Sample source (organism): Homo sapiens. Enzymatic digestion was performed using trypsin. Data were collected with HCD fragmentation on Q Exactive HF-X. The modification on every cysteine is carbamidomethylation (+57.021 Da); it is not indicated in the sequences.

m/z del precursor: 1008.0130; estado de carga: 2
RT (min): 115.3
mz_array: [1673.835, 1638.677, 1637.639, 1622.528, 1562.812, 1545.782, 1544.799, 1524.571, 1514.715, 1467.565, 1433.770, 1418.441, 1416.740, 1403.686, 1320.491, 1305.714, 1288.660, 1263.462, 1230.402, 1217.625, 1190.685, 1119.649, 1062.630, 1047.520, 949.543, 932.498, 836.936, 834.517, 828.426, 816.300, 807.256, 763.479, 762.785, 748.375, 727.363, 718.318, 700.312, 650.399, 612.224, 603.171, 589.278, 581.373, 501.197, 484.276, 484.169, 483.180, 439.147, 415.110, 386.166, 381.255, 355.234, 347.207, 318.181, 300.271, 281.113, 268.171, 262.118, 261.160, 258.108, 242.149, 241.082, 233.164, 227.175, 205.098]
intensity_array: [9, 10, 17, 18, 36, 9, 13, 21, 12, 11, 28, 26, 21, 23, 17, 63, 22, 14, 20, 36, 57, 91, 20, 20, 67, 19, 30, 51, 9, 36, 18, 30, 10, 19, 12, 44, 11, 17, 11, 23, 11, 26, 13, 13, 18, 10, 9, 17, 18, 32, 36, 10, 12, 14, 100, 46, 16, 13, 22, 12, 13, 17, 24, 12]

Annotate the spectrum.
y2 (268.171); y3 (381.255); y5 (581.373); y6 (748.375); y8 (932.498); y9 (1047.520); y11 (1217.625); y12 (1288.660); y13 (1403.686); b2 (227.175); b3 (355.234); b4 (484.276); b6 (727.363); y6-H3PO4 (650.399); y7-H3PO4 (763.479); y8-H3PO4 (834.517); y9-H3PO4 (949.543); y10-H3PO4 (1062.630); y11-H3PO4 (1119.649); y12-H3PO4 (1190.685); y13-H3PO4 (1305.714); y14-H3PO4 (1433.770); y14-NH3 (1514.715); y15-H3PO4 (1562.812); int(IQ) (242.149); int(QE) (258.108); int(QEQ) (386.166); int(QEQD) (501.197)

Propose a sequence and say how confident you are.
- IIQEQDAGLDALS(+79.97)SIISR(+6.02) (95%)

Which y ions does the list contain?
y2, y3, y5, y6, y8, y9, y11, y12 and y13.

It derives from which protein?
Syntaxin-8 (STX8, Q9UNK0), residues 147 to 164.